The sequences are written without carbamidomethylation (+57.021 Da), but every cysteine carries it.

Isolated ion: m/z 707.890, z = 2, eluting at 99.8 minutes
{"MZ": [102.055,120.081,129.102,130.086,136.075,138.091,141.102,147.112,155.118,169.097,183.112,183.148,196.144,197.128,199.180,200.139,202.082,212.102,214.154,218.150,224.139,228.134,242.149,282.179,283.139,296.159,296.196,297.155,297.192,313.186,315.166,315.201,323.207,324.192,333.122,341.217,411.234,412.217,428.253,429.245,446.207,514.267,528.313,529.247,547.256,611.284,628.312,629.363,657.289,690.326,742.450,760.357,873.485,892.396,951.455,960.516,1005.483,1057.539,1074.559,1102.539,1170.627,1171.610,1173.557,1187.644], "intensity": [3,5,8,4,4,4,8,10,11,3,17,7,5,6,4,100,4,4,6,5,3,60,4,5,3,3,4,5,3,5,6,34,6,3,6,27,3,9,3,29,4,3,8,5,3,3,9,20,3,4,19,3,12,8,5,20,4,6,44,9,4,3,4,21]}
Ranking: {"NLINSMLTVNPAK": "99%"}
Chemical formula: C61H107N17O19S
Monoisotopic mass: 1413.7650 Da
Share of listed intensity explained: 76%
Bonds covered: 11 of 12
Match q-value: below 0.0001
Taxon: Mytilus edulis
Measured neutral mass: 1413.765 Da
Order not shown by the fragments: N1-L2
Fragment annotation:
129.10: y_1-18
130.09: y_1-17
141.10: PA-28 internal
147.11: y_1
169.10: PA internal
200.14: a_2
202.08: NS internal
212.10: NP internal
218.15: y_2
228.13: b_2
283.14: NPA internal
297.16: INS-18 internal
297.19: y_3-18
315.17: INS internal
315.20: y_3
323.21: b_3-18
324.19: b_3-17
333.12: NSM internal
341.22: b_3
411.23: y_4-18
412.22: y_4-17
428.25: LINS internal
429.25: y_4
446.21: INSM internal
528.31: y_5
629.36: y_6
742.45: y_7
873.49: y_8
960.52: y_9
1057.54: y_10-17
1074.56: y_10
1170.63: y_11-17
1187.64: y_11

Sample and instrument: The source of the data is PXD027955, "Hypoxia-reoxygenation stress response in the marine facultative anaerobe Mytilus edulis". Species: Mytilus edulis. Sample details: material: digestive gland mitochondria; extract: phosphoprotein enrichment; treatment: hypoxia-reoxygenation (10 min anoxia, 15 min reoxygenation). Proteins were digested with trypsin. Instrument | Q Exactive.